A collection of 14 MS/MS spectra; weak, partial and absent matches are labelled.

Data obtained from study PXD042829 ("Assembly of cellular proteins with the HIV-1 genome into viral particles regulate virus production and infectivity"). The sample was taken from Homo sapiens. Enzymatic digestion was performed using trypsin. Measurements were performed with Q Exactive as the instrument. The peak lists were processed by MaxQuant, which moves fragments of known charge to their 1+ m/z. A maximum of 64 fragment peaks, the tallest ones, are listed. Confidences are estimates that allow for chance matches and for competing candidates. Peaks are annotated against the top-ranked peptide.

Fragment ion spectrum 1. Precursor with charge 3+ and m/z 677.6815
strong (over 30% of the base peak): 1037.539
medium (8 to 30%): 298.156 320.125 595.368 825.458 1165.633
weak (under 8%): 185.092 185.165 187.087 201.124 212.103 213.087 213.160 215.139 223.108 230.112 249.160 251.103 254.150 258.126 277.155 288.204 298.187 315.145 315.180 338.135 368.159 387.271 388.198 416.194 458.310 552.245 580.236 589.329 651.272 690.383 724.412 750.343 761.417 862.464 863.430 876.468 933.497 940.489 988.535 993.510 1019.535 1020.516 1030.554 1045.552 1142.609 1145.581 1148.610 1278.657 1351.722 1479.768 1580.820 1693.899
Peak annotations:
y2 +IR	288.204
y3 +V	387.271
y4 +A	458.310
y5 +H	595.368
y5^2+	298.187
y6 +E	724.412
y7 +T	825.458
y8 +D	940.489
y9 +P	1037.539
y10 +K	1165.633
y11 +W	1351.722
y13 +GA	1479.768
y14 +T	1580.820
y15 +L	1693.899
b3 +SSY	338.135
y9-H2O	1019.535
y9-NH3	1020.516
y10-NH3	1148.610
b3-H2O	320.125
PD-CO internal	185.092
VI-CO internal	185.165
TGA-H2O internal	212.103
PD internal	213.087
VI internal	213.160
LT internal	215.139
SY-CO internal	223.108
TGA internal	230.112
YL-CO internal	249.160
SY internal	251.103
AW internal	258.126
YL internal	277.155
GAW internal	315.145
WK internal	315.180
TEH internal	368.159
TGAW internal	416.194
PDTEH internal	580.236
PDTEHA internal	651.272
Proposed peptide: SSYLTGAWKPDTEHAVIR
Certainty: 99%
Competing matches: none in contention
Monoisotopic mass: 2030.0221 Da | Matched intensity: 80% | Protein's organism: Homo sapiens | Precursor neutral mass: 2030.023 Da

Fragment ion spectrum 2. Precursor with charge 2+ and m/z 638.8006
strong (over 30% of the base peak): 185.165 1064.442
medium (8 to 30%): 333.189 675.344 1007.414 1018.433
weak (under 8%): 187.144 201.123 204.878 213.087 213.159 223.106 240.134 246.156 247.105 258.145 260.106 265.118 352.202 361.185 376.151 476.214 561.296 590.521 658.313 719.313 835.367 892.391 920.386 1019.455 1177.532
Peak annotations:
y2 +AR	246.156
y3 +S	333.189
y5 +LD	561.296
y6 +N	675.344
y7 +C[Carbamidomethyl]	835.367
y8 +G	892.391
y9 +S[Formyl]	1007.414
y10 +G	1064.442
y11 +I	1177.532
b2 +VI	213.159
y6-NH3	658.313
a2	185.165
Proposed peptide: VIGS[Formyl]GC[Carbamidomethyl]NLDSAR
Certainty: 85%
Competing matches: none in contention
Monoisotopic mass: 1275.5877 Da | Matched intensity: 72% | Precursor neutral mass: 1275.587 Da

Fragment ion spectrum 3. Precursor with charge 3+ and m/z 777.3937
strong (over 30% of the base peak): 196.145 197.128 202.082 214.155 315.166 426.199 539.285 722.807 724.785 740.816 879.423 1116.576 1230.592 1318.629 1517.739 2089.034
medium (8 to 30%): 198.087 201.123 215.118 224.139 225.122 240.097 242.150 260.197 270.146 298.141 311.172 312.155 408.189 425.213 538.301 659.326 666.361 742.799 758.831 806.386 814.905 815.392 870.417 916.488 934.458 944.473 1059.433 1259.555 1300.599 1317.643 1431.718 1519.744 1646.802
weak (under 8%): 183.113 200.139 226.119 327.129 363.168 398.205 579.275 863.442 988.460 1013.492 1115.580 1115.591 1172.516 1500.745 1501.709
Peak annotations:
y2 +LK	260.197
y8	916.488
y10 +AE	1116.576
y12 +SD	1318.629
y13 +I	1431.718
y15 +QS	1646.802
y17^2+ +LQ	944.473
y19 +SN	2089.034
b2 +QI	242.150
y4-NH3^2+	215.118
y12-H2O	1300.599
y14-H2O	1500.745
y14-NH3	1501.709
y15-H2O^2+	814.905
y15-NH3^2+	815.392
y16-NH3^2+	879.423
b2-H2O	224.139
b2-NH3	225.122
b3-H2O	311.172
b3-NH3	312.155
b4-H2O	425.213
b4-NH3	426.199
b5-H2O	538.301
b5-NH3	539.285
b6-H2O	666.361
b17-NH3^2+	934.458
a2	214.155
IS-H2O internal	183.113
IS internal	201.123
SN internal	202.082
ISN internal	315.166
Proposed peptide: QISNLQQSISDAEQRGEN[Deamidated]ALK
Certainty: 70%
Competing matches: QISNLQQ[Deamidated]SISDAEQRGENALK - 10%; QISNLQQSISDAEQ[Deamidated]RGENALK - 10%
These differ only in where the modification sits.
Protein's organism: Homo sapiens | Precursor neutral mass: 2329.159 Da

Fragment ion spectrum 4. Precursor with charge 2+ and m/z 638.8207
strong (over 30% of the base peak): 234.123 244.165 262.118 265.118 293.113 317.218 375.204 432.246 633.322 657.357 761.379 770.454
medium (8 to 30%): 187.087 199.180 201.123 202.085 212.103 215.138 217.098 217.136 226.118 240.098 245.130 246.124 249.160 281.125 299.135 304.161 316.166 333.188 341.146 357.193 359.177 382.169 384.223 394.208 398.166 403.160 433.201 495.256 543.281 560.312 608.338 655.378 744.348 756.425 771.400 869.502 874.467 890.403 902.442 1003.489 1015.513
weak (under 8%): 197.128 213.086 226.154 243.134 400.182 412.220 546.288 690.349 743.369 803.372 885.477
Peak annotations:
y3 +GLK	317.218
y4 +N[Deamidated]	432.246
y6 +PQ	657.357
y7 +N	771.400
y8 +M	902.442
b2 +NF	262.118
b3 +L	375.204
y5-NH3	543.281
b3-H2O	357.193
a2	234.123
PQN[Deamidated] internal	341.146
LMN internal	359.177
PQN[Deamidated]G internal	398.166
Proposed peptide: NFLMNPQN[Deamidated]GLK
Certainty: 98%
Competing matches: none in contention
Monoisotopic mass: 1275.6282 Da | Matched intensity: 33% | Protein's organism: Homo sapiens | Precursor neutral mass: 1275.627 Da

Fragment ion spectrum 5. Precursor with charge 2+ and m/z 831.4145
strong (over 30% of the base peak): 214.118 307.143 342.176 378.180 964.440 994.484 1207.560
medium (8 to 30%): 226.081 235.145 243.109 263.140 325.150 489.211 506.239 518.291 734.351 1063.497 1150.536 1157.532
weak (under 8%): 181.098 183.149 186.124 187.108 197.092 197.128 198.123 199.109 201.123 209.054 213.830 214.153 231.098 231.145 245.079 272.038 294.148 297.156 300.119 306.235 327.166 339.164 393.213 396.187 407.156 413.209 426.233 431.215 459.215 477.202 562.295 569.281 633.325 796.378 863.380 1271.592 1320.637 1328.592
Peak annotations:
y2 +C[Carbamidomethyl]K	307.143
y3 +A	378.180
y4 +Q	506.239
y6 +S[Formyl]L	734.351
y7 +E	863.380
y8 +T	964.440
y9 +V	1063.497
y10 +S	1150.536
y11 +G	1207.560
y12 +I	1320.637
b2 +VN	214.118
b3 +Q	342.176
y4-NH3	489.211
b2-NH3	197.092
b3-NH3	325.150
a2	186.124
SV internal	187.108
VT internal	201.123
TE internal	231.098
NQ internal	243.109
Proposed peptide: VNQIGSVTES[Formyl]LQAC[Carbamidomethyl]K
Certainty: 65%
Competing matches: VNQIGSVTES[Formyl]IQAC[Carbamidomethyl]K - 20%
The sequence fits with Ile and with Leu.
Precursor neutral mass: 1660.814 Da

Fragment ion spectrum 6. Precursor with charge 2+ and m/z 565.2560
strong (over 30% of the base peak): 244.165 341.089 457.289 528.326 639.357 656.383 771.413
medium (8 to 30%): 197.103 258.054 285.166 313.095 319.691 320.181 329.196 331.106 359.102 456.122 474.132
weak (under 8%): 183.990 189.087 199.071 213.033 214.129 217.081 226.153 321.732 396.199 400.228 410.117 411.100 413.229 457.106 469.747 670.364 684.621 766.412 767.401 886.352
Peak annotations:
y2 +PK	244.165
y4 +GR	457.289
y5 +A	528.326
y6 +Q	656.383
y7 +D	771.413
b2 +C[Carbamidomethyl]N[Ammonia-loss]	258.054
b3 +T	359.102
b4 +D	474.132
b8	886.352
y6-NH3	639.357
y6-NH3^2+	320.181
b3-H2O	341.089
b4-H2O	456.122
b4-NH3	457.106
a3	331.106
TD-CO internal	189.087
N[Ammonia-loss]T internal	199.071
GR internal	214.129
TD internal	217.081
AGR internal	285.166
QAGR internal	413.229
Proposed peptide: C[Carbamidomethyl]N[Ammonia-loss]TDQAGRPK
Certainty: 75%
Competing matches: none in contention
Precursor neutral mass: 1128.497 Da

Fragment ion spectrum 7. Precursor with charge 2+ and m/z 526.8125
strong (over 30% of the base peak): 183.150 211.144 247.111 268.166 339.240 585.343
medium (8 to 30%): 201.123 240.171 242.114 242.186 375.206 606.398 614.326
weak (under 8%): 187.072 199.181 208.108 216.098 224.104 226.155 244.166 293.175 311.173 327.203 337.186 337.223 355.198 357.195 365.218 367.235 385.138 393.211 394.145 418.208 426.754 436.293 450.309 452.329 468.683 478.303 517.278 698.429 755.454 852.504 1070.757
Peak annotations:
y2 +PM	247.111
y3 +K	375.206
y5 +PL	585.343
y5^2+	293.175
y6 +I	698.429
y7 +G	755.454
y8 +P	852.504
y8^2+	426.754
b2 +LS	201.123
b4 +PG	355.198
y3-H2O	357.195
b4-H2O	337.186
a4	327.203
SPG-H2O internal	224.104
SPG internal	242.114
PGI internal	268.166
PLK internal	339.240
PGIP internal	365.218
PLKP internal	436.293
PGIPL internal	478.303
PGIPLK internal	606.398
Proposed peptide: LSPGIPLKPM
Certainty: 99%
Competing matches: none in contention
Monoisotopic mass: 1051.6100 Da | Matched intensity: 69% | Protein's organism: Homo sapiens | Precursor neutral mass: 1051.610 Da

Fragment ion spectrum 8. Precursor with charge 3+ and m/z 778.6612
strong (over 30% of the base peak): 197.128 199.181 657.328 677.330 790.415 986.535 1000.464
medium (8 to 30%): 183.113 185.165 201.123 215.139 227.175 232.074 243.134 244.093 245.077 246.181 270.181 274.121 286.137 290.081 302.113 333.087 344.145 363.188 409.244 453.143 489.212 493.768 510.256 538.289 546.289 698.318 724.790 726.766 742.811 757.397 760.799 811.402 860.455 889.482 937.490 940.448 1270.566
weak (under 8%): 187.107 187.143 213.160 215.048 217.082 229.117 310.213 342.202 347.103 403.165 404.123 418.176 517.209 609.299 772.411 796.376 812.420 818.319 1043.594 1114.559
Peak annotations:
y2 +VK	246.181
y3 +Y	409.244
y4 +E	538.289
y5 +C[Carbamidomethyl]	698.318
y6 +L	811.402
y7 +E	940.448
y10 +SNE	1270.566
b2 +AC[Carbamidomethyl]	232.074
b3 +D	347.103
b4 +G	404.123
b5 +I	517.209
b7 +WD	818.319
a5	489.212
Proposed peptide: AC[Carbamidomethyl]DGIWDVM[Oxidation]SNEELC[Carbamidomethyl]EYVK
Certainty: 90%
Competing matches: none in contention
Monoisotopic mass: 2332.9650 Da | Matched intensity: 16% | Protein's organism: Homo sapiens | Precursor neutral mass: 2332.962 Da

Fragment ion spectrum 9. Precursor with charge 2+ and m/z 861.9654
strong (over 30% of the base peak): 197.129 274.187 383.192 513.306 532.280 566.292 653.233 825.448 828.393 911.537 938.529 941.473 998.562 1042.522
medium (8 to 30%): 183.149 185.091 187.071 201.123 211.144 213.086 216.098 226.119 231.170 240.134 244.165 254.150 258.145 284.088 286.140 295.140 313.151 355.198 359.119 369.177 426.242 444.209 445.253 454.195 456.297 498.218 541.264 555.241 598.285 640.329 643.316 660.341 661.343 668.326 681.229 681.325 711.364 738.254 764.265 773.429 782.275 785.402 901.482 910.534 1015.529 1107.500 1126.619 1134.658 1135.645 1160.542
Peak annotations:
y2 +IV	231.170
y8	785.402
b5	513.306
b8 +PSQ	825.448
b9 +L	938.529
b11 +PV	1134.658
b2-NH3	211.144
a9	910.534
Proposed peptide: KVGLDPSQLPVGEN[Deamidated]GIV
Certainty: 60%
Competing matches: none in contention
Precursor neutral mass: 1721.916 Da

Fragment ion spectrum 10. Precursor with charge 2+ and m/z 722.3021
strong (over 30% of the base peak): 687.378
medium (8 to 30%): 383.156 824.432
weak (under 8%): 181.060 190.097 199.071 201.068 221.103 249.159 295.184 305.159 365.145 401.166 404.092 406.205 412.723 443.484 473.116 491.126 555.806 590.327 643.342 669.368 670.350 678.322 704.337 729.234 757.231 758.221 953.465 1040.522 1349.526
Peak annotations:
y5	590.327
y6 +P	687.378
y7 +H	824.432
y7^2+	412.723
y8 +E	953.465
y9 +S	1040.522
b3 +C[Pyro-carbamidomethyl]EM	404.092
b4 +S	491.126
b6 +EH	757.231
y6-H2O	669.368
y6-NH3	670.350
b4-H2O	473.116
a6	729.234
Proposed peptide: C[Pyro-carbamidomethyl]EMSEHPSQTVR
Certainty: 35%
Competing matches: none in contention
Precursor neutral mass: 1442.590 Da

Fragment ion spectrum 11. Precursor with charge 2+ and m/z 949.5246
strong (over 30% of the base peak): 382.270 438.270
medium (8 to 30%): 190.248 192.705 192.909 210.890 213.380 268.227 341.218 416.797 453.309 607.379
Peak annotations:
y3 +PPK	341.218
y4 +P	438.270
b1 +[Myristoyl]-G	268.227
b2 +N	382.270
b3 +A	453.309
Proposed peptide: [Myristoyl]-GNAAGSAEQPAGPAAPPPK
Certainty: 40%
Competing matches: none in contention
Precursor neutral mass: 1897.035 Da

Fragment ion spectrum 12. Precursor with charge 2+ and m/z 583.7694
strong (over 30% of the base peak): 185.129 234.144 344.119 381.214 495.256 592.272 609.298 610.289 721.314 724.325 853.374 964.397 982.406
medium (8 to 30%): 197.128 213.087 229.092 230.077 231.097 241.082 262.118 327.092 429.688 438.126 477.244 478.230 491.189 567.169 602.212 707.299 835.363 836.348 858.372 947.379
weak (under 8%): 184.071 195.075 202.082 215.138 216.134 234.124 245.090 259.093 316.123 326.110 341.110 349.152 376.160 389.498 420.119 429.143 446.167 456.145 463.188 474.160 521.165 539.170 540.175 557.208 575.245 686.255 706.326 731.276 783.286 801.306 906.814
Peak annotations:
y2 +SK	234.144
y3 +F	381.214
y4 +N	495.256
y5 +N	609.298
y6 +N[Deamidated]	724.325
y7 +E	853.374
y8 +E	982.406
b2 +AI	185.129
y2-H2O	216.134
y4-H2O	477.244
y4-NH3	478.230
y5-NH3	592.272
y6-NH3	707.299
y7-H2O	835.363
y7-NH3	836.348
y8-H2O	964.397
N[Deamidated]N-CO internal	202.082
NN internal	229.092
N[Deamidated]N internal	230.077
EE-CO internal	231.097
NF-CO internal	234.124
EE-H2O internal	241.082
EE internal	259.093
NF internal	262.118
N[Deamidated]NN internal	344.119
NFS internal	349.152
NNF internal	376.160
N[Deamidated]NNF internal	491.189
Proposed peptide: AIEEN[Deamidated]NNFSK
Certainty: 75%
Competing matches: AIEENN[Deamidated]NFSK - 20%
These differ only in where the modification sits.
Precursor neutral mass: 1165.524 Da

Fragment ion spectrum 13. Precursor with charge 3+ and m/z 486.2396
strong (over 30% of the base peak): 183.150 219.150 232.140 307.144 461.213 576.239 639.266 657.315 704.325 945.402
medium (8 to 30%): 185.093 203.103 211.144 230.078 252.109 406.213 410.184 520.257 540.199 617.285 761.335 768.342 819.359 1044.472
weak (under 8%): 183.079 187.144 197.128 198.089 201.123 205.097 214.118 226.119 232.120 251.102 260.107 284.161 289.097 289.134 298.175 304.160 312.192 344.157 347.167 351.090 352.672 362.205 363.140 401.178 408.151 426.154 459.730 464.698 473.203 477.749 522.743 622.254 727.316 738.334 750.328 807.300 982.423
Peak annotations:
y2 +C[Carbamidomethyl]K	307.144
y3 +V	406.213
y4 +N	520.257
y5 +H	657.315
y7 +C[Carbamidomethyl]Q	945.402
y7^2+	473.203
y8 +V	1044.472
y8^2+	522.743
b2 +PI	211.144
b3 +T	312.192
y2-H2O	289.134
y6-NH3	768.342
y7-NH3^2+	464.698
a2	183.150
C[Carbamidomethyl]QH internal	426.154
C[Carbamidomethyl]QHN internal	540.199
Proposed peptide: PITTVC[Carbamidomethyl]QHNVC[Carbamidomethyl]K
Certainty: 99%
Competing matches: none in contention
Monoisotopic mass: 1455.6963 Da | Matched intensity: 38% | Protein's organism: Homo sapiens | Precursor neutral mass: 1455.697 Da

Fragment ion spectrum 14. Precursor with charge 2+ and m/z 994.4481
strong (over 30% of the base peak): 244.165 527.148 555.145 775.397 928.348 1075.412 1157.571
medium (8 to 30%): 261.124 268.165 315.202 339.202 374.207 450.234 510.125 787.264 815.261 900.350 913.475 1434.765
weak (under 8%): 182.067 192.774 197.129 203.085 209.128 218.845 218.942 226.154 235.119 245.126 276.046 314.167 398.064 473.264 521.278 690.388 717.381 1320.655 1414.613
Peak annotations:
y2 +PK	244.165
y3 +A	315.202
y9	913.475
y13^2+	717.381
b4	555.145
b6 +PY	815.261
b7 +L	928.348
b8 +F	1075.412
y2-H2O	226.154
a4	527.148
a6	787.264
a7	900.350
PV internal	197.129
AM internal	203.085
HP internal	235.119
PY internal	261.124
PVA internal	268.165
PVAA internal	339.202
PYL internal	374.207
PYLF internal	521.278
Proposed peptide: C[Carbamidomethyl]C[Carbamidomethyl]N[Ammonia-loss]HPYLFPVAAMEAPK
Certainty: 40%
Competing matches: none in contention
Precursor neutral mass: 1986.882 Da